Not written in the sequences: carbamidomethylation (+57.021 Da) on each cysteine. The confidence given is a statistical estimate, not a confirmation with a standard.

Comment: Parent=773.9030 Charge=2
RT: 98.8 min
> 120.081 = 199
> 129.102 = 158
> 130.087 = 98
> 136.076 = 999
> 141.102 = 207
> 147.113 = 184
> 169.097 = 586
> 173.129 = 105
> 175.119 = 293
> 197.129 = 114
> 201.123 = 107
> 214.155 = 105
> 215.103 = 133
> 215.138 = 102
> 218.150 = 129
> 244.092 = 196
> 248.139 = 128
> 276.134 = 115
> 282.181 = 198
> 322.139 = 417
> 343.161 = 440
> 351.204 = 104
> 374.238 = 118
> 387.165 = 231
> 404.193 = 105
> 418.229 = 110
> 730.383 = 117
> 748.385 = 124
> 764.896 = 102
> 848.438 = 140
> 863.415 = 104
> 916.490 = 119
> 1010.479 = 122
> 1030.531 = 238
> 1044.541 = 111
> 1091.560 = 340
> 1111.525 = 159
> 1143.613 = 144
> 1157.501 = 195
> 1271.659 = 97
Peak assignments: imm. F = 120.081 | y1 = 175.119 | a2 = 248.139 | b2 = 276.134 | internal VNE = 343.161 | b3-NH3 = 387.165 | b3 = 404.193 | y6 = 730.383 | precursor-H2O^2 = 764.896 | y8 = 916.490 | y9 = 1030.531 | y10 = 1143.613 | y11 = 1271.659
Best candidate: QFQINSVNEIAQR
ID confidence: 99%
Competing matches: nothing close
Modified residues: none
Elemental formula: C66H107N21O22
Theoretical neutral mass: 1545.7900 Da
Matched intensity: 30%
Precursor neutral mass: 1545.791 Da

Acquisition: The study's record names Caenorhabditis elegans and Homo sapiens. Digestion of the proteins employed trypsin. Tandem mass spectra were obtained on Q Exactive HF by means of HCD fragmentation.